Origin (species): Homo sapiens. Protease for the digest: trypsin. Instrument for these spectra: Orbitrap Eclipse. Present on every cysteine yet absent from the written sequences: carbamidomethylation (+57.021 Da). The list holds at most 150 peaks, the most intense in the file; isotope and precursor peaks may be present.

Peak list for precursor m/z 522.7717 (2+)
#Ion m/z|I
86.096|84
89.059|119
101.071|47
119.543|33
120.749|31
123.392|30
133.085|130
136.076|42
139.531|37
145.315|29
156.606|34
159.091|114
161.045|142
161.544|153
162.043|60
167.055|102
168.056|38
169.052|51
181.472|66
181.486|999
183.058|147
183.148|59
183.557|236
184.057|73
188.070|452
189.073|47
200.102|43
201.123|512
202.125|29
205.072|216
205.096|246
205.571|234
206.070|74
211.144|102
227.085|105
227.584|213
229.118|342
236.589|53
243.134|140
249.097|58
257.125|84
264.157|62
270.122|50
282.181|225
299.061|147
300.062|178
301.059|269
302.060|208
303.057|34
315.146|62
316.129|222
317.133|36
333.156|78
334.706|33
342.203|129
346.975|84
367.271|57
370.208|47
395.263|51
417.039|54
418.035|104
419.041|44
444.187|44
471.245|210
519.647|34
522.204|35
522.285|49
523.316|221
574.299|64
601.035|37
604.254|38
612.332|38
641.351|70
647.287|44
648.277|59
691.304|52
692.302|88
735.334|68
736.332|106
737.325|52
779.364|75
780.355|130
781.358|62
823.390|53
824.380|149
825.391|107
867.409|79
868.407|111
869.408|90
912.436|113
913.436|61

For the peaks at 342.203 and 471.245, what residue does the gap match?
They sit 129.042 apart, and that matches glutamate (E) (residue mass 129.043).

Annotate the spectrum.
205.096  y1 +W
333.156  y2 +Q
574.299  y5 +IGA
229.118  b2 +DI
342.203  b3 +L
471.245  b4 +E
641.351  b6 +IG
315.146  y2-H2O
316.129  y2-NH3
444.187  y4-NH3
201.123  a2
257.125  int. GAQ
370.208  int. IGAQ
86.096  imm L/I
101.071  imm Q
159.091  imm W
202.125  a2+i
317.133  y2-NH3+i

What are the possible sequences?
DILEIGAQW
Reliability: firm

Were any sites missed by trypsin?
No.